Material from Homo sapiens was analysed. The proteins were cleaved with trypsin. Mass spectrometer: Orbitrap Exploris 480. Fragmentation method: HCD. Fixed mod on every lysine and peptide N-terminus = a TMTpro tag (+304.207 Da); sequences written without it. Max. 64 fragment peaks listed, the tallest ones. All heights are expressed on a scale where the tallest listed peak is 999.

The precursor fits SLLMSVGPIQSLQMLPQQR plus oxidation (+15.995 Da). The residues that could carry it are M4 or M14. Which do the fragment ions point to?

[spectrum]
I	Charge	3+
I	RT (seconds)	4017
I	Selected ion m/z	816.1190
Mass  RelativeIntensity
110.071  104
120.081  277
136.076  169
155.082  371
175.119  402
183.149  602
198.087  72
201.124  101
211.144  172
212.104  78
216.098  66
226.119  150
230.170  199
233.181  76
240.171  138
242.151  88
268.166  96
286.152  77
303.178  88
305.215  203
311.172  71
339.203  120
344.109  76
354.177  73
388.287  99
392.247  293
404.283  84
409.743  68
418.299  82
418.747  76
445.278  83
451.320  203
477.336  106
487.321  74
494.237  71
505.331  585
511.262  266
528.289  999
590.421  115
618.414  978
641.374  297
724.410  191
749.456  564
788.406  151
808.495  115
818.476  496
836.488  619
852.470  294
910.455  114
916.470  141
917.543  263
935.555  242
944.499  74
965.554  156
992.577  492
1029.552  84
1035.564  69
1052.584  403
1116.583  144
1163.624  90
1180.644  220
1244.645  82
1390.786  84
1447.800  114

The site is M14, that is, SLLMSVGPIQSLQM[+15.9949]LPQQR. Supporting ion data: b4 at 749.456, b5 at 836.488 and b7 at 992.577. Fit: M14, not M4.

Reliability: 99%
What each peak is: 155.082 (GP internal) | 175.119 (y1) | 183.149 (PI-CO internal) | 198.087 (QS-H2O internal) | 201.124 (SL internal) | 211.144 (PI internal) | 216.098 (QS internal) | 226.119 (PQ internal) | 242.151 (IQ internal) | 268.166 (GPI internal) | 286.152 (y2-NH3) | 303.178 (y2) | 305.215 (cleaved tag) | 339.203 (PIQ internal) | 354.177 (PQQ internal) | 392.247 (b1) | 477.336 (a2) | 487.321 (b2-H2O) | 505.331 (b2) | 511.262 (y4-NH3) | 528.289 (y4) | 590.421 (a3) | 618.414 (b3) | 641.374 (y5) | 724.410 (y6-CH4SO) | 749.456 (b4) | 788.406 (y6) | 808.495 (a5) | 818.476 (b5-H2O) | 836.488 (b5) | 852.470 (y7-CH4SO) | 916.470 (y7) | 917.543 (b6-H2O) | 935.555 (b6) | 965.554 (y8-CH4SO) | 992.577 (b7) | 1029.552 (y8) | 1052.584 (y9-CH4SO) | 1116.583 (y9) | 1180.644 (y10-CH4SO) | 1244.645 (y10) | 1390.786 (y12-CH4SO) | 1447.800 (y13-CH4SO)